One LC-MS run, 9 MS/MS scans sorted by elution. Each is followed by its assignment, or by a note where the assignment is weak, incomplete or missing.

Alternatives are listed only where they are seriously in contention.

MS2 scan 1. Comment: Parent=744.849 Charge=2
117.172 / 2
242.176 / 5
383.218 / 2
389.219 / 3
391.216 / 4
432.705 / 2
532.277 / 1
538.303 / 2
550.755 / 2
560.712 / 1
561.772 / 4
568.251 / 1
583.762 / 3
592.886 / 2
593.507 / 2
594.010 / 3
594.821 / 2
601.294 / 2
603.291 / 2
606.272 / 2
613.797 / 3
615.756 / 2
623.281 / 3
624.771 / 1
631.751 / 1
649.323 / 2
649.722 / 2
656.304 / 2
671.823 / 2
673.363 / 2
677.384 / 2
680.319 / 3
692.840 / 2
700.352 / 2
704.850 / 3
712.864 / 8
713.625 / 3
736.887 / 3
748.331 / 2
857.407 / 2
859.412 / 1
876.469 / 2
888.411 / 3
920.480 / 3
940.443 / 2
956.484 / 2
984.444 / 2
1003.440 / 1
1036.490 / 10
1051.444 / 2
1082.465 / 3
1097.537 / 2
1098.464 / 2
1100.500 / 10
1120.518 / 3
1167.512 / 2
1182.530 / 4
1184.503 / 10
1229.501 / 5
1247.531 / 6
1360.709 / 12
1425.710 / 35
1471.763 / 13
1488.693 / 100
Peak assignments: y7 at 888.411, y8 at 1003.440, y9 at 1100.500, y9(2+) at 550.755, y10 at 1247.531, b3 at 389.219, b5 at 601.294, b10(2+) at 623.281, y5-NH3 at 603.291, y9-H2O at 1082.465, y10-H2O at 1229.501, y10-NH3(2+) at 615.756, precursor-CH4SO(2+) at 712.864
Sequences that fit:
1. LKM[+15.9949]PDMHVNM[+31.9898]PK | 25%
Precursor neutral mass: 1487.683 Da

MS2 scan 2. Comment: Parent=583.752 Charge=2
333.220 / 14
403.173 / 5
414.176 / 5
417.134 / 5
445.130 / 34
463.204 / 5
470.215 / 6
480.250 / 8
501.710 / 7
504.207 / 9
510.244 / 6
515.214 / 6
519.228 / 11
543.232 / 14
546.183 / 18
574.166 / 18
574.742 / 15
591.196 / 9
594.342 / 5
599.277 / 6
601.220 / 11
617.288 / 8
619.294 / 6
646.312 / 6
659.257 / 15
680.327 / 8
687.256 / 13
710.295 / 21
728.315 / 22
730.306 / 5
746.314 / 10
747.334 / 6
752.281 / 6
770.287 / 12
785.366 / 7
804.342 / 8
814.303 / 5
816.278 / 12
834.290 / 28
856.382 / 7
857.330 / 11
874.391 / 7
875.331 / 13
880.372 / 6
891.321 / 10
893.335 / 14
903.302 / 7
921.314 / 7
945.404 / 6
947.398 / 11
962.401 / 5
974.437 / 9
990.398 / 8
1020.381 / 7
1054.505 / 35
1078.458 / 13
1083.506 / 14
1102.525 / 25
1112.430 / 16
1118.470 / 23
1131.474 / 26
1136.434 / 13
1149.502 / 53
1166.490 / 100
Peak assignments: no assignments
Sequences that fit: none found
Precursor neutral mass: 1165.489 Da

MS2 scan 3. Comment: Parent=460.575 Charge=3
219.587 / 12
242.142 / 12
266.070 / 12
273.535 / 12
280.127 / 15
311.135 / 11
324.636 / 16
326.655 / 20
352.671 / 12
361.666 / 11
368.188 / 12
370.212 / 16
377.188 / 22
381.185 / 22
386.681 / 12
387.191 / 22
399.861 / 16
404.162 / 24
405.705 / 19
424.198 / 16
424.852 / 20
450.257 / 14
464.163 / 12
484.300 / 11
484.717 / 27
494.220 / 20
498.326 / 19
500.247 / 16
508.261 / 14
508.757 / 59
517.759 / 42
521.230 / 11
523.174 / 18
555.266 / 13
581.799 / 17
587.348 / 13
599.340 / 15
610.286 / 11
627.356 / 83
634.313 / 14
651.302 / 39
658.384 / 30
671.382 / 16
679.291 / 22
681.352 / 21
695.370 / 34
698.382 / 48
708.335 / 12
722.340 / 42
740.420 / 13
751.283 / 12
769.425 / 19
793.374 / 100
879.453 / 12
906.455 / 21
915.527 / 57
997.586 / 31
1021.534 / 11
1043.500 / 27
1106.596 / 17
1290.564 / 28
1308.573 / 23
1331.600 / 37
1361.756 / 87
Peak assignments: y5 at 587.348, y6 at 658.384, b5 at 651.302, b6 at 722.340, b6(2+) at 361.666, b7 at 793.374, b8 at 906.455, b9(2+) at 517.759, b10(2+) at 581.799, b6-H2O(2+) at 352.671, b9-H2O(2+) at 508.757, a3 at 381.185
Sequences that fit:
1. RVELEAALQQAK with an aluminium ion in place of three protons (+23.958 Da); the site is not settled | 90%
Source protein: Keratin, type II cytoskeletal 4 (KRT4, P19013) | Organism: Homo sapiens | Precursor neutral mass: 1378.703 Da

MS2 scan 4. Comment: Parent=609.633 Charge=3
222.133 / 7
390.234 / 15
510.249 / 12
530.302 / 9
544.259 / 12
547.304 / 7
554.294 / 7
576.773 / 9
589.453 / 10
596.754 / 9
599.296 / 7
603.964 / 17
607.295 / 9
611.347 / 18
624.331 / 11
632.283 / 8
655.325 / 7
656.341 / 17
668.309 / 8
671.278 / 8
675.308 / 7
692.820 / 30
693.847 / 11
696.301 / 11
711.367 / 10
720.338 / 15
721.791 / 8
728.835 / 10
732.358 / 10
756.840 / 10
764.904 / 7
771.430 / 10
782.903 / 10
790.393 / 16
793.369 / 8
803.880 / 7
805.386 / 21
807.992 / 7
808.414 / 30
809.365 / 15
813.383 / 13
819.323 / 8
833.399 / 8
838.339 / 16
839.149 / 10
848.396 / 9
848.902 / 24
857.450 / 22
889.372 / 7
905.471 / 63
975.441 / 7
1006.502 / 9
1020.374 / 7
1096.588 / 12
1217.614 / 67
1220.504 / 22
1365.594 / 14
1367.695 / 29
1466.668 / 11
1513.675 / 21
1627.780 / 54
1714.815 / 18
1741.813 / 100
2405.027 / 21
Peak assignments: y4 at 390.234, y6 at 624.331, y7 at 711.367, y8 at 808.414, y9 at 905.471, y10 at 1006.502, y14(2+) at 692.820, y15 at 1513.675, b10(2+) at 510.249, y8-H2O at 790.393, y12-NH3(2+) at 607.295, y13-H2O(2+) at 655.325, y16-NH3(2+) at 805.386, y17-H2O(2+) at 848.396, y17-NH3(2+) at 848.902, precursor-NH3(3+) at 603.964
Sequences that fit:
1. LSLEGD[-18.0106]HSTPPSAYGSVK | 20%
2. LSLEGDHS[-18.0106]TPPSAYGSVK | 15%
Positional isomers that this scan does not fully resolve.
Precursor neutral mass: 1825.877 Da

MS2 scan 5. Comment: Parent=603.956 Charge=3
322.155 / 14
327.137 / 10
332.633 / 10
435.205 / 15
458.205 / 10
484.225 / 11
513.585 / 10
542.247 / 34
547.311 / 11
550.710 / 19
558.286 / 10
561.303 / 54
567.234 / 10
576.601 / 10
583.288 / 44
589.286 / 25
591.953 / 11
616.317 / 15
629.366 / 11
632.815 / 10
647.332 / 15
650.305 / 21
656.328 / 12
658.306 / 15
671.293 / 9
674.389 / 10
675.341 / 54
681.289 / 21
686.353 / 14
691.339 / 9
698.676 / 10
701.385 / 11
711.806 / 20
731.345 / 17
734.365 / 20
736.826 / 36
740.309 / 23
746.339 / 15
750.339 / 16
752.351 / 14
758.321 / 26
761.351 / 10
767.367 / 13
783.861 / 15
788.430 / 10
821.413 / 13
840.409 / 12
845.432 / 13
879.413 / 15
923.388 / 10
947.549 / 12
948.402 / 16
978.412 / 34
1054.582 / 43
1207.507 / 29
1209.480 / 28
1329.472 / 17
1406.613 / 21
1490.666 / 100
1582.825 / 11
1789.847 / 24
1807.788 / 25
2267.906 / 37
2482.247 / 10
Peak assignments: y5 at 561.303, y6 at 675.341, y7 at 788.430, b4 at 542.247, b5 at 671.293, b6 at 758.321, y6-NH3 at 658.306, b6-H2O at 740.309
Sequences that fit:
1. FKLEESYTLNSDLAR with an aluminium ion in place of three protons (+23.958 Da); the site is not settled | 40%
Precursor neutral mass: 1808.846 Da

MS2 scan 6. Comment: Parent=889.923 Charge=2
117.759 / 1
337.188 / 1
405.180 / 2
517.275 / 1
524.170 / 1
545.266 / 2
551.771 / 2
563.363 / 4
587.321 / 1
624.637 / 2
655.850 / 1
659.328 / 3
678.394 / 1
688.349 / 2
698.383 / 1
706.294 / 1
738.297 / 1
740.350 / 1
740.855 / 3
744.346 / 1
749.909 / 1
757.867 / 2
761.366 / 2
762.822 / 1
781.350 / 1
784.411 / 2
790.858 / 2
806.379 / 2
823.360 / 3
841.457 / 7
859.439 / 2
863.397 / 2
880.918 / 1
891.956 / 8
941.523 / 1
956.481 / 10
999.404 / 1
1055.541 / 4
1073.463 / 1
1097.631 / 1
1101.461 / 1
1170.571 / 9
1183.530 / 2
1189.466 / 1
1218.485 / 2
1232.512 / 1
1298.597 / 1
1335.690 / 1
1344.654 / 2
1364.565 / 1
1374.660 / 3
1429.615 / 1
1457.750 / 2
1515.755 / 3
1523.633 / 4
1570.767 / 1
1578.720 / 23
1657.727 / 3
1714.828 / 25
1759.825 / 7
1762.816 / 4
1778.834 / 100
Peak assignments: y4 at 563.363, y5 at 678.394, y6 at 841.457, y7 at 956.481, y8 at 1055.541, y9 at 1170.571, y10(2+) at 659.328, y11 at 1374.660, y12(2+) at 761.366, y13 at 1578.720, b4 at 405.180, b8 at 823.360, b10 at 1101.461, y13-NH3(2+) at 781.350, b7-H2O at 706.294, a10 at 1073.463, precursor-H2O(2+) at 880.918, precursor at 1778.834
Sequences that fit:
1. SLGM[+15.9949]GFDVDYDFLKR | 99%
Mods: oxidation on M4 | Source protein: Inter-alpha-trypsin inhibitor heavy chain H2 (ITIH2, P19823) | Organism: Homo sapiens | Precursor neutral mass: 1777.831 Da

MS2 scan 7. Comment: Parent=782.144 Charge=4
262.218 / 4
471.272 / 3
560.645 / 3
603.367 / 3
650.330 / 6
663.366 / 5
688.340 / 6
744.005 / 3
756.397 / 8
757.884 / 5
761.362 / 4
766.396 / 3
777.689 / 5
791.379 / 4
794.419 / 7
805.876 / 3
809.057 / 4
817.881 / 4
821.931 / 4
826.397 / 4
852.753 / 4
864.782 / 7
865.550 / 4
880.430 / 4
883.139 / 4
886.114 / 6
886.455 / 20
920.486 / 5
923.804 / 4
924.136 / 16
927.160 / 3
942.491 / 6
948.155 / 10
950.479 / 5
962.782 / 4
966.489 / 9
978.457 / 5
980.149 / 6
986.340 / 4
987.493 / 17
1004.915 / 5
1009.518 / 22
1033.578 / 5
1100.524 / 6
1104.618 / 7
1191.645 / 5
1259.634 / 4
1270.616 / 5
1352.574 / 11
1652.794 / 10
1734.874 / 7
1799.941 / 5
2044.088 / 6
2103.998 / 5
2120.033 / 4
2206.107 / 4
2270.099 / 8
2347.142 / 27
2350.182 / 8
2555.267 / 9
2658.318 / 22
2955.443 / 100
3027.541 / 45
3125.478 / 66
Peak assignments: y8 at 920.486, y9 at 1033.578, y10 at 1104.618, y11 at 1191.645, y19(3+) at 688.340, y20(2+) at 1100.524, y24 at 2555.267, y25(3+) at 886.114, y26(3+) at 923.804, y28 at 2955.443, y29(3+) at 1009.518, b8 at 756.397, b22 at 2206.107, b26 at 2658.318, b13-H2O at 1259.634, b15-H2O(2+) at 761.362
Sequences that fit:
1. VADALTNAVAHVDDM[+15.9949]PNALSALSDLHAHKL | 80%
2. VADALTNAVAHVDDMP[+15.9949]NALSALSDLHAHKL | 10%
Positional isomers that this scan does not fully resolve.
Source protein: Hemoglobin subunit alpha (HBA1, P69905) | Organism: Homo sapiens | Precursor neutral mass: 3124.547 Da

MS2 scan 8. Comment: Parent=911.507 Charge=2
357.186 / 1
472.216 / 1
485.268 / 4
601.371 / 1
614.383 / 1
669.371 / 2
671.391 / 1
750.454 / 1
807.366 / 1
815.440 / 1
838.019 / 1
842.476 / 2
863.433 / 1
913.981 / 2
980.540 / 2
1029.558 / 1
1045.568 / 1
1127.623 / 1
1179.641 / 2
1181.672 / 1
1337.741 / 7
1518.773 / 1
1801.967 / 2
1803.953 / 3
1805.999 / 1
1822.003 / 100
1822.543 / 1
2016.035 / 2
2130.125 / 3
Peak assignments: y6 at 750.454, y8 at 980.540, y9 at 1127.623, y11 at 1337.741, y11(2+) at 669.371, b4 at 485.268, b7 at 842.476, b14-H2O(2+) at 815.440, precursor at 1822.003
Sequences that fit:
1. KNLEPLFETYLSVLR | 90%
Mods: none | Source protein: Keratin, type II cytoskeletal 4 (KRT4, P19013) | Organism: Homo sapiens | Precursor neutral mass: 1820.999 Da

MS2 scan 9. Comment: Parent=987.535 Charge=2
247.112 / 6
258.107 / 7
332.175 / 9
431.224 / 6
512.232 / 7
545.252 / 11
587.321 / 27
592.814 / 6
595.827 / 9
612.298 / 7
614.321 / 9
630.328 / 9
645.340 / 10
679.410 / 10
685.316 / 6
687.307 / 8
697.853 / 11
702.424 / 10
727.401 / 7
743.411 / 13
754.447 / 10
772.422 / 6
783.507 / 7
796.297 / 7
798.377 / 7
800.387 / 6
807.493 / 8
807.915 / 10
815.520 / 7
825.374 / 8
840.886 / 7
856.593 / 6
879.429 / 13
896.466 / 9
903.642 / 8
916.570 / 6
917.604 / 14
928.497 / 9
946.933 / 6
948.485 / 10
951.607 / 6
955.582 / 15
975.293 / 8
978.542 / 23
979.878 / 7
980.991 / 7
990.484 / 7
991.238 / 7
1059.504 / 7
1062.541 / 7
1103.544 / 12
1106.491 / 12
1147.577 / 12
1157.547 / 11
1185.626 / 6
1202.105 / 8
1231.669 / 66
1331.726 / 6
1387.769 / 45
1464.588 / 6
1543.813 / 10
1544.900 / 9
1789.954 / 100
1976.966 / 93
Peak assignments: y7 at 815.520, y8 at 916.570, y11 at 1231.669, y13 at 1387.769, y14(2+) at 772.422, y16 at 1789.954, b4 at 431.224, b5 at 587.321, b7 at 743.411, b7-CH4SO at 679.410, precursor-H2O(2+) at 978.542
Sequences that fit:
1. AIM[+15.9949]VK[+27.9949]GVDEATIIDILTK | 40%
Precursor neutral mass: 1973.055 Da

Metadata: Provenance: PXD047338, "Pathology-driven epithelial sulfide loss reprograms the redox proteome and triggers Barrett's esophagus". The material is from Homo sapiens. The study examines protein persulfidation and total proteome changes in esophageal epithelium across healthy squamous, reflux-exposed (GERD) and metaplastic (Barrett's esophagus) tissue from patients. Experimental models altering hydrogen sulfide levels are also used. Experimental condition: material: esophageal biopsy. Digestion: trypsin. Spectrometer: timsTOF Pro 2.